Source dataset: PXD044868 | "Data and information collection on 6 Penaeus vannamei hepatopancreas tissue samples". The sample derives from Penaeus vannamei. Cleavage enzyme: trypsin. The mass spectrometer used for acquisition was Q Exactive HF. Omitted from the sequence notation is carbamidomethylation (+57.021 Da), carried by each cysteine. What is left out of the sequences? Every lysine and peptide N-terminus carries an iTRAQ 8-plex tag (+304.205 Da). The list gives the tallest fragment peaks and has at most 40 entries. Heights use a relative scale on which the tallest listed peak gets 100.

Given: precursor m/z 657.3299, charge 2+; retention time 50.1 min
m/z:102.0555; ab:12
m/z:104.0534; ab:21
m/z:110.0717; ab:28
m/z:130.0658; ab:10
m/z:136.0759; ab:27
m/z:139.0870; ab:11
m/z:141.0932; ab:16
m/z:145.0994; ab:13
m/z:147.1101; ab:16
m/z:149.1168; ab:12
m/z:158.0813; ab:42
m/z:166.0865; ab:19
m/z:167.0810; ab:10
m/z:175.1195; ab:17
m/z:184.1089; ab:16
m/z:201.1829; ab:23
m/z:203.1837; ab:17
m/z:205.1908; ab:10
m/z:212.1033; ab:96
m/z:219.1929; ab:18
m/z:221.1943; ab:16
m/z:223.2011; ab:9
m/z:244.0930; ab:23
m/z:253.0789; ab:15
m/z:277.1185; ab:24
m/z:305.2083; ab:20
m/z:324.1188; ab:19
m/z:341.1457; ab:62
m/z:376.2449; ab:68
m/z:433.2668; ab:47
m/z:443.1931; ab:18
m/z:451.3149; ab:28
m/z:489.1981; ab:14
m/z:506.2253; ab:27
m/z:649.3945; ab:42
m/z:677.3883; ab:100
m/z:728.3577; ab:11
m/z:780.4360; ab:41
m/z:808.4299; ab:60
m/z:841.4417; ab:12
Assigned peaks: 102.0555 -> E immonium | 104.0534 -> M immonium | 166.0865 -> y1 | 277.1185 -> y2-H2O | 305.2083 -> tag ion | 341.1457 -> int PNE | 376.2449 -> b1 | 433.2668 -> b2 | 489.1981 -> y4-NH3 | 506.2253 -> y4 | 649.3945 -> a4 | 677.3883 -> b4 | 780.4360 -> a5 | 808.4299 -> b5
Candidate peptides:
#1 AGPFMPNEF (0.99)
Modified residues: only the fixed ones
Chemical formula: C54[13C]7H88N13[15N]O16S
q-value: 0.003
Order taken from the database: P3-F4, P6-E8